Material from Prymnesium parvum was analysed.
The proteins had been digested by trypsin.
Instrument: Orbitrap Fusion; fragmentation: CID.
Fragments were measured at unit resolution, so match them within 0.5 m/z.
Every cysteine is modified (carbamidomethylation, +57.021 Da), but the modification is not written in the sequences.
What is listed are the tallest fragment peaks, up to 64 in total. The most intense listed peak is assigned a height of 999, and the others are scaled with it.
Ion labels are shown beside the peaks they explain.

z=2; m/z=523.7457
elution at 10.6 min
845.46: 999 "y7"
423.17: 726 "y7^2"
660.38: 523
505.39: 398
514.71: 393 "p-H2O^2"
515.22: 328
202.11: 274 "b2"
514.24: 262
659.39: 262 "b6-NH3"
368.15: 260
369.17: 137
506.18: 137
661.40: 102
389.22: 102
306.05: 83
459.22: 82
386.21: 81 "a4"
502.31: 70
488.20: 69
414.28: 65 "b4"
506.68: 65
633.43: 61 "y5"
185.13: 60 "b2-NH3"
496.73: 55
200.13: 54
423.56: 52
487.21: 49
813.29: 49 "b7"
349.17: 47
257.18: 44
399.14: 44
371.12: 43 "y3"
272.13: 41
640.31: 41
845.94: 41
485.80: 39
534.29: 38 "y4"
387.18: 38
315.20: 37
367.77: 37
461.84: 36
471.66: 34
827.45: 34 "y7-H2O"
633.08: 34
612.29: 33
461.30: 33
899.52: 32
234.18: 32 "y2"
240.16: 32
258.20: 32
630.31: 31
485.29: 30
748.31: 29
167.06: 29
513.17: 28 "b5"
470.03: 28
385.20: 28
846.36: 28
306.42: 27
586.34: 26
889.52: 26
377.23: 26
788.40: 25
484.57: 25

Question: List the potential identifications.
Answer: SNPDVYHSK - near certain

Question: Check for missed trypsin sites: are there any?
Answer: No site was missed.

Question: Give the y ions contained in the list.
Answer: y2, y3, y4, y5 and y7.

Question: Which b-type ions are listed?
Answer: b2, b4, b5 and b7.